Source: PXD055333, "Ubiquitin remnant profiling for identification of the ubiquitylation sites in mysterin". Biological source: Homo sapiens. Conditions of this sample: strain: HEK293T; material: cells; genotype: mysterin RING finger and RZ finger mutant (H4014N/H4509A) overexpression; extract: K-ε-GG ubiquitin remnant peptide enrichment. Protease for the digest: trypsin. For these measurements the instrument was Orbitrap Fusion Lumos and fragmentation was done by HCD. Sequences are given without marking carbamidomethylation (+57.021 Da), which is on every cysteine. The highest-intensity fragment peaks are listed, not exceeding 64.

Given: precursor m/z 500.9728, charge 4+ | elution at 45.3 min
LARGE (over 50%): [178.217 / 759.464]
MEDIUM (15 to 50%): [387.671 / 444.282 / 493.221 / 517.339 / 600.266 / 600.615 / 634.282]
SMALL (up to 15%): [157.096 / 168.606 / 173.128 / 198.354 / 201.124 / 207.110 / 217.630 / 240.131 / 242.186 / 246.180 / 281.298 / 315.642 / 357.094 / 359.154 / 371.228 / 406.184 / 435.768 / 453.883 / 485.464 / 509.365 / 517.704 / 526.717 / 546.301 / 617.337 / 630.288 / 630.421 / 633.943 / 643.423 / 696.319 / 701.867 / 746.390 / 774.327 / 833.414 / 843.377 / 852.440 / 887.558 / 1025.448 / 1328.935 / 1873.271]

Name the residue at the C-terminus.
That is arginine (R).

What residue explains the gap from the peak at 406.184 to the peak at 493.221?
Gap: 87.037 | Match: serine (S) | Residue mass: 87.032

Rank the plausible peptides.
TTMRPQSFYDGSHSCAR
Reliability: confident, 99%
Lower-ranked matches: none close

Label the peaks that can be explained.
  406.18 y3
  493.22 y4
  630.29 y5
  315.64 y5 2+
  359.15 y6 2+
  774.33 y7
  387.67 y7 2+
  526.72 y9 2+
  600.27 y15 3+
  633.94 y16 3+
  517.70 y9-H2O 2+
  634.28 b11-NH3 2+

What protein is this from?
S-methyl-5'-thioadenosine phosphorylase (MTAP, Q13126), residues 117 to 133.

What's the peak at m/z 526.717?
m/z 526.717 is due to y9 2+, that is, the last 9 residues (YDGSHSCAR), charge 2+.

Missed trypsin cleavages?
No missed cleavages.

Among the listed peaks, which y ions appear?
y3, y4, y5, y6, y7, y9, y15 and y16.